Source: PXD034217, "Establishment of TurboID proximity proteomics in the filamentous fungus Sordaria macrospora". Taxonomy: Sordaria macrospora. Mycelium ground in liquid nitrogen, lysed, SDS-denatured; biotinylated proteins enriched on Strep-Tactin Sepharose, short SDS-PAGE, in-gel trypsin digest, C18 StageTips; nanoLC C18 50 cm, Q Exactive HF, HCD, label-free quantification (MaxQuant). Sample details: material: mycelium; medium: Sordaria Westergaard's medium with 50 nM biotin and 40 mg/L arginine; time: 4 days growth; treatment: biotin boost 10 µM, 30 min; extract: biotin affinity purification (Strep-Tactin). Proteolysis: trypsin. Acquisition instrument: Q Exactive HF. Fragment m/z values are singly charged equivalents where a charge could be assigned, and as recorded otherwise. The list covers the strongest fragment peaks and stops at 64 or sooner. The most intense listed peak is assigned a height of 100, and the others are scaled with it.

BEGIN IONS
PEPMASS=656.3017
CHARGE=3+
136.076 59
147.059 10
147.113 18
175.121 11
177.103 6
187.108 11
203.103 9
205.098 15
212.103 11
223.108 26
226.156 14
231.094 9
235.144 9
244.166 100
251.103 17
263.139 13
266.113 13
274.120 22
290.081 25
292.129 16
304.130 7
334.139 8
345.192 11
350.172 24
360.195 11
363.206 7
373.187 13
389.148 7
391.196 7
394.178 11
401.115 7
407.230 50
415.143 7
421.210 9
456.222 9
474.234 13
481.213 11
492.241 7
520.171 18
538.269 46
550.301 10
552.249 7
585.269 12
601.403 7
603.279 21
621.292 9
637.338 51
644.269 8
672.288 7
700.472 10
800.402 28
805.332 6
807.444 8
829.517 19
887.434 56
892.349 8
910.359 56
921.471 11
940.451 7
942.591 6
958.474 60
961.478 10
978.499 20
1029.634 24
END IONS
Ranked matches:
* FGSVTEC[+71.0371]DVASYVMYPK - favoured, 70%
Fragment matches:
- 136.076: imm. Y
- 147.113: y1
- 177.103: a2
- 187.108: internal SV
- 205.098: b2
- 223.108: internal SY-CO
- 226.156: y2-H2O
- 235.144: internal YV-CO
- 244.166: y2
- 251.103: internal SY
- 263.139: internal YV
- 274.120: b3-H2O
- 290.081: internal C[+71.0371]D
- 292.129: b3
- 350.172: internal SYV
- 363.206: a4
- 373.187: b4-H2O
- 389.148: internal C[+71.0371]DV
- 391.196: b4
- 394.178: internal YVM
- 407.230: y3
- 421.210: internal VASY
- 474.234: b5-H2O
- 481.213: internal SYVM
- 492.241: b5
- 520.171: internal TEC[+71.0371]D
- 538.269: y4
- 603.279: b6-H2O
- 621.292: b6
- 637.338: y5
- 800.402: y6
- 887.434: y7
- 892.349: b8-H2O
- 910.359: b8
- 958.474: y8